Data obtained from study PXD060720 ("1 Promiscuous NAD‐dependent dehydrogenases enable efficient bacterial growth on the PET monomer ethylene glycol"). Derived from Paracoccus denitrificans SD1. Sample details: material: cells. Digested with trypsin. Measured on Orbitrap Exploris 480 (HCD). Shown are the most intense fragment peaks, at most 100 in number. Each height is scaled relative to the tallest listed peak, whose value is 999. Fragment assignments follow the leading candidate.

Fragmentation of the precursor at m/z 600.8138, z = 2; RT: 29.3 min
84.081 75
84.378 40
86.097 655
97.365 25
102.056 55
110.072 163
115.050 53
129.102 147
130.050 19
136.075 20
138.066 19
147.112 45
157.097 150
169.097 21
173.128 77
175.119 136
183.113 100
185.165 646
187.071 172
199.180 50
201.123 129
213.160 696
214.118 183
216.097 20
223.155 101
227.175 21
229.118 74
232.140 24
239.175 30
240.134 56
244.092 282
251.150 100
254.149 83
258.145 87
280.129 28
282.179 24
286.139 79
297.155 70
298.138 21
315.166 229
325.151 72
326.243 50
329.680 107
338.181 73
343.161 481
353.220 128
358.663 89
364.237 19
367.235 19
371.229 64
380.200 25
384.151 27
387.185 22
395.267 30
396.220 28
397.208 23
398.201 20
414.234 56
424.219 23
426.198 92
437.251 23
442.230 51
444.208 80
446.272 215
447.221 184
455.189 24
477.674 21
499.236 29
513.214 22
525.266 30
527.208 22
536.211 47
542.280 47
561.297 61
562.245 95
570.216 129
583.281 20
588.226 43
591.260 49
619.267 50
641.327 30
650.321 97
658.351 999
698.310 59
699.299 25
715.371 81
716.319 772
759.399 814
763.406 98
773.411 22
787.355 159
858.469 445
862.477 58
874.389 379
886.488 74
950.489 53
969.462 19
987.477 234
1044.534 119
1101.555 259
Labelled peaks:
y_1 +R: 175.12
y_2 +G: 232.14
y_4 +TL: 446.27
y_5 +D: 561.30
y_6 +P: 658.35
y_6^2+: 329.68
y_7 +T: 759.40
y_7^2+: 380.20
y_8 +V: 858.47
y_10 +GE: 1044.53
y_11 +G: 1101.56
b_2 +VG: 157.10
b_3 +G: 214.12
b_4 +E: 343.16
b_5 +V: 442.23
y_6-NH3: 641.33
y_11-H2O^2+: 542.28
b_4-H2O: 325.15
b_5-H2O: 424.22
b_6-H2O: 525.27
a_2: 129.10
a_4: 315.17
a_5: 414.23
internal GG: 115.05
internal VT-CO: 173.13
internal VT-H2O: 183.11
internal GE: 187.07
internal VT: 201.12
internal EV: 229.12
internal GGE: 244.09
internal GEV: 286.14
internal GEVT: 387.19
immonium L/I: 86.10
immonium E: 102.06
Peptide: VGGEVTPDTLGR - 99%
Modified residues: none
Elemental formula: C50H85N15O19
Error: -1.3 ppm
Intensity explained: 51%
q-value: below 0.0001
Species: Paracoccus denitrificans
Stretches of unproven order: T9-L10
Looks chimeric with: VLISAPGDNADK [z=2] - y_1 147.11, b_2 213.16, b_3 326.24, y_4 447.22, y_5 562.25, y_6 619.27, y_7 716.32, y_8 787.36, y_9 874.39, y_10 987.48